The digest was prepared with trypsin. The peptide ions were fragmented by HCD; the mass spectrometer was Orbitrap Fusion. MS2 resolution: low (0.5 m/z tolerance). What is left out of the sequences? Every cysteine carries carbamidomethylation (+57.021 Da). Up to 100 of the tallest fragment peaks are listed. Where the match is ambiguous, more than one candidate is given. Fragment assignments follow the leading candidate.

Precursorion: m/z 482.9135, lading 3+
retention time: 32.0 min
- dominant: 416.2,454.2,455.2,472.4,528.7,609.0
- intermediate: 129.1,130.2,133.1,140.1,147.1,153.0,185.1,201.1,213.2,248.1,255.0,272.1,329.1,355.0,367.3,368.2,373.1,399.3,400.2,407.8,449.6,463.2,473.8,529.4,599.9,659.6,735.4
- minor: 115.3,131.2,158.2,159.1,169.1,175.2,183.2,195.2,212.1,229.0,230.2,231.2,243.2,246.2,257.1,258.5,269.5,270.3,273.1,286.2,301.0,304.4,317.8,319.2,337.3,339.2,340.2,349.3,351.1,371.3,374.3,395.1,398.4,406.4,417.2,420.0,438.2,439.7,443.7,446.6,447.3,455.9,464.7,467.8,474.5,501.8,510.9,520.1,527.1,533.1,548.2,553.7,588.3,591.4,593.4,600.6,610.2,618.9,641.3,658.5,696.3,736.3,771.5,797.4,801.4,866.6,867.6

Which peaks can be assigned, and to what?
147.1 → y1 +K
248.1 → y2 +T
319.2 → y3 +A
416.2 → y4 +P
658.5 → y6 +IE
407.8 → y7 2+ +R
472.4 → y8 2+ +E
528.7 → y9 2+ +L
609.0 → y10 2+ +C
406.4 → y10 3+
659.6 → y11 2+ +T
129.1 → y1-H2O
230.2 → y2-H2O
373.1 → b3-H2O
417.2 → y4 iso1

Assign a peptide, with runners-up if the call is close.
ETCLERIEPATK
Chance of being right: 99%

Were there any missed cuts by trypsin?
It contains 1, located after R6.